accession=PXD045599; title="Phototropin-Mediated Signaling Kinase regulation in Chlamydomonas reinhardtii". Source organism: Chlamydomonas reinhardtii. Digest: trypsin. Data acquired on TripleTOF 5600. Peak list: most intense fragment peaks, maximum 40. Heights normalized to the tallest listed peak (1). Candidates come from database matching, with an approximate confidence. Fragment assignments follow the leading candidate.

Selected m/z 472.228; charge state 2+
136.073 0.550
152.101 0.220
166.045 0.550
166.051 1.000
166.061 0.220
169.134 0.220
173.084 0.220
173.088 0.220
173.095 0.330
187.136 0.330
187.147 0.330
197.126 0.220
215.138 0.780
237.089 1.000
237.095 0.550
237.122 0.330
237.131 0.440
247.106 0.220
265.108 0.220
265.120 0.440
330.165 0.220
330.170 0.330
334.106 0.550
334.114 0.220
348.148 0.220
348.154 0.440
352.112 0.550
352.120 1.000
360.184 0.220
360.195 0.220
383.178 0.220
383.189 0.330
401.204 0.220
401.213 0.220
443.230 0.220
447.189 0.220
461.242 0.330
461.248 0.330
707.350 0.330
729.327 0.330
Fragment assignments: [(166.051, "y1"), (237.089, "y2"), (352.120, "y3"), (729.327, "y6"), (215.138, "b2"), (707.350, "b6"), (334.106, "y3-H2O"), (447.189, "y4-H2O"), (197.126, "b2-H2O"), (360.195, "b3-H2O"), (461.242, "b4-H2O"), (187.147, "a2"), (330.165, "internal TLD"), (136.073, "immonium Y")]
Best candidate: LTYTLDAM(+15.99)
Match probability: 0.95
Molecular formula: C41H66N8O15S
Calculated monoisotopic mass: 942.4368 Da
Observed mass: 942.441 Da
Termini: one end was not made by the enzyme
Order taken from the database: L1-T2, Y3-L5